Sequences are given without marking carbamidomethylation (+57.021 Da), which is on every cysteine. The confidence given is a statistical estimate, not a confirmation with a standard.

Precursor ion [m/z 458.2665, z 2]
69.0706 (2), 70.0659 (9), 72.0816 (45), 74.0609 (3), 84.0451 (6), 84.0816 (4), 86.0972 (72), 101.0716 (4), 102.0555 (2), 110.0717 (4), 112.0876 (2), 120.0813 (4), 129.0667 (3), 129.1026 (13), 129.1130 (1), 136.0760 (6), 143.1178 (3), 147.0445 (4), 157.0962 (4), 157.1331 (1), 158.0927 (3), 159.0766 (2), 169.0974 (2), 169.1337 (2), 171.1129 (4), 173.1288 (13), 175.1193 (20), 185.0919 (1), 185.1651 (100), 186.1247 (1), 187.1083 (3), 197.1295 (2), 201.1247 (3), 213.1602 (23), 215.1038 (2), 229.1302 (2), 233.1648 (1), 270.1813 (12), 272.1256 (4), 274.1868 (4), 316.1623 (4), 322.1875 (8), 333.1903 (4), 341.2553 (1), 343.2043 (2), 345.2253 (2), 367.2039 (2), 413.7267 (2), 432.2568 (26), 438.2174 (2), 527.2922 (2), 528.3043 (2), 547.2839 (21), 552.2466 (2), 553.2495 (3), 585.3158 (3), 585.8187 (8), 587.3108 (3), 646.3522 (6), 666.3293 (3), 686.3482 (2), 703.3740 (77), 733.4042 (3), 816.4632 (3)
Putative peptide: VIGVDVSAR
How sure: 0.99
PTMs: none | Calculated mass: 914.5185 Da | Error: -0.1 ppm | Explained intensity: 78% | Protein: Methyltransferase (FRAAL3694, Q0RJH5) | Position in protein: 77-85
Ion assignments: 175.1193 [y1] | 333.1903 [y3] | 432.2568 [y4] | 547.2839 [y5] | 646.3522 [y6] | 703.3740 [y7] | 816.4632 [y8] | 213.1602 [b2] | 270.1813 [b3] | 158.0927 [y1-NH3] | 229.1302 [y2-NH3] | 316.1623 [y3-NH3] | 686.3482 [y7-NH3] | 185.1651 [a2] | 129.1026 [internal-GV-CO] | 143.1178 [internal-IG-CO] | 157.0962 [internal-GV] | 159.0766 [internal-SA] | 169.0974 [internal-VS-H2O] | 171.1129 [internal-IG] | 187.1083 [internal-VS] | 215.1038 [internal-VD] | 272.1256 [internal-GVD] | 72.0816 [Imm-V] | 86.0972 [Imm-L/I] | 112.0876 [Imm-R-NH3] | 129.1130 [Imm-R]

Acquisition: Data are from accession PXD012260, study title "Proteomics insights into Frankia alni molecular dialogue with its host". The sample analysed here came from Frankia alni ACN14a. Sample conditions: strain: ACN14a. Protease used: trypsin. Instrument of acquisition: Q Exactive.